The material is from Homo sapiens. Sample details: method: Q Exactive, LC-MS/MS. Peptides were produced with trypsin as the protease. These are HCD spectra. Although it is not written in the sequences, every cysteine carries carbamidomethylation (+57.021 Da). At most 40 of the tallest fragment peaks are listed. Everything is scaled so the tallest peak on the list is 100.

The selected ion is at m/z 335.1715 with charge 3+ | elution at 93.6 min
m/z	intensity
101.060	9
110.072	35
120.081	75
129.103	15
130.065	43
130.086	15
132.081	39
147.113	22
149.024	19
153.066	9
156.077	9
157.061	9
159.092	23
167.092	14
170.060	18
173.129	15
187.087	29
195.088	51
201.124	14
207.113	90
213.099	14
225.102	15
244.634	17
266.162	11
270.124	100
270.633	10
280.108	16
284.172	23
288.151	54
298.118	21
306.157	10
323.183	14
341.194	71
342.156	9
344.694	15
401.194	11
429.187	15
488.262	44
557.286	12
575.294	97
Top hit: EWISFGHK
Posterior probability: 65%
Next best: EWLSFGHK (prob. 30%)
The I/L forms fit the peaks equally well.
Peak identities (first sequence):
ion	m/z
immonium H	110.072
immonium F	120.081
y1-H2O	129.103
y1-NH3	130.086
y1	147.113
immonium W	159.092
int GH-CO	167.092
int IS-CO	173.129
int GH	195.088
int IS	201.124
y4(2+)	244.634
y2-H2O	266.162
y2	284.172
y5(2+)	288.151
b2-H2O	298.118
y3-H2O	323.183
y3	341.194
int FGH	342.156
y6(2+)	344.694
int SFGH	429.187
y4	488.262
y5-H2O	557.286
y5	575.294